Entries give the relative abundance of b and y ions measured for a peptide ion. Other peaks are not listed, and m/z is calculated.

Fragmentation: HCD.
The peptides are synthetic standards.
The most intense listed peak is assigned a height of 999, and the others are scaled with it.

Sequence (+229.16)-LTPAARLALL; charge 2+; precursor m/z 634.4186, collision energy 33
132.1019 = 20 <y1> | 245.1860 = 200 <y2> | 316.2231 = 20 <y3> |
343.2543 = 999 <b1> | 420.2687 = 490 <b6(2+)> | 444.3019 = 999 <b2> |
463.2951 = 20 <y9(2+)> | 476.8107 = 130 <b7(2+)> | 512.3292 = 310 <b8(2+)> |
568.8713 = 869 <b9(2+)> | 585.4083 = 40 <y5> | 656.4454 = 50 <y6> |
683.4290 = 100 <b5> | 727.4825 = 20 <y7> | 824.5353 = 909 <y8> |
925.5829 = 749 <y9> | 1023.6512 = 20 <b8>

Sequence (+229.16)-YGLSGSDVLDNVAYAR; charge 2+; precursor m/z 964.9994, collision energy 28
175.1190 = 166 <y1> | 246.1561 = 67 <y2> | 393.2336 = 333 <b1> |
450.2550 = 133 <b2> | 480.2565 = 100 <y4> | 563.3391 = 366 <b3> |
650.3711 = 233 <b4> | 693.3679 = 999 <y6> | 909.4515 = 533 <b7> |
921.4789 = 100 <y8> | 1008.5200 = 133 <b8> | 1020.5472 = 500 <y9> |
1236.6310 = 699 <b10> | 1279.6277 = 200 <y12> | 1366.6598 = 266 <y13> |
1449.7423 = 100 <b12> | 1479.7438 = 133 <y14> | 1536.7653 = 166 <y15>

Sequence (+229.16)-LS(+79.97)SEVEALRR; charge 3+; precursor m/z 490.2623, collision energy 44
166.1137 = 20 <y2(2+)> | 175.1190 = 999 <y1> | 222.6557 = 30 <y3(2+)> |
258.1743 = 320 <y4(2+)> | 322.6956 = 60 <y5(2+)> | 331.2201 = 30 <y2> |
343.2543 = 240 <b1> | 372.2298 = 200 <y6(2+)> | 444.3041 = 30 <y3> |
480.2671 = 30 <y8(2+)> | 510.2526 = 20 <b2> | 515.3412 = 80 <y4> |
644.3839 = 70 <y5> | 743.4523 = 30 <y6>

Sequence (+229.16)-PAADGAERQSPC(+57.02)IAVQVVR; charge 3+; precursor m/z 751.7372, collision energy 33
175.1190 = 300 <y1> | 274.1874 = 30 <y2> | 373.2558 = 30 <y3> |
398.2601 = 80 <b2> | 469.2972 = 50 <b3> | 499.2668 = 170 <b8(2+)> |
501.3144 = 40 <y4> | 521.2973 = 80 <y9(2+)> | 563.2961 = 90 <b9(2+)> |
584.3242 = 480 <b4> | 606.8121 = 60 <b10(2+)> | 671.4199 = 70 <y6> |
706.8932 = 190 <y12(2+)> | 712.3827 = 90 <b6> | 735.3539 = 140 <b12(2+)> |
791.8959 = 80 <b13(2+)> | 827.4144 = 190 <b14(2+)> | 835.4438 = 999 <y15(2+)> |
841.4253 = 80 <b7> | 876.9487 = 140 <b15(2+)> | 892.9572 = 70 <y16(2+)> |
928.4758 = 90 <y17(2+)> | 940.9780 = 200 <b16(2+)> | 990.5121 = 180 <b17(2+)> |
1040.0464 = 190 <b18(2+)> | 1041.5874 = 200 <y9> | 1256.6780 = 40 <y11>

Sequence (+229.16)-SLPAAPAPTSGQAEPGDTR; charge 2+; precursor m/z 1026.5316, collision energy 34
175.1190 = 50 <y1> | 276.1666 = 999 <y2> | 317.2022 = 480 <b1> |
430.2863 = 829 <b2> | 545.2678 = 450 <y5> | 598.3762 = 410 <b4> |
608.2836 = 70 <y12(2+)> | 669.4133 = 569 <b5> | 674.3104 = 40 <y6> |
745.3475 = 40 <y7> | 811.8921 = 60 <y17(2+)> | 837.5032 = 160 <b7> |
868.4341 = 30 <y18(2+)> | 930.4276 = 50 <y9> | 1215.5601 = 170 <y12> |
1286.5972 = 50 <y13> | 1383.6499 = 500 <y14> | 1454.6870 = 100 <y15> |
1507.7954 = 110 <b14> | 1622.7769 = 370 <y17> | 1776.8966 = 50 <b17>

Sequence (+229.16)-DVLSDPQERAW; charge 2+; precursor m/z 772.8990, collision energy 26
345.1971 = 40 <b1> | 432.2354 = 20 <y3> | 444.2656 = 30 <b2> |
557.3496 = 40 <b3> | 635.3354 = 50 <b9(2+)> | 644.3817 = 20 <b4> |
670.8540 = 30 <b10(2+)> | 759.4086 = 919 <b5> | 786.3893 = 999 <y6> |
984.5200 = 10 <b7> | 988.4483 = 30 <y8> | 1101.5323 = 30 <y9> |
1113.5625 = 20 <b8> | 1200.6007 = 40 <y10>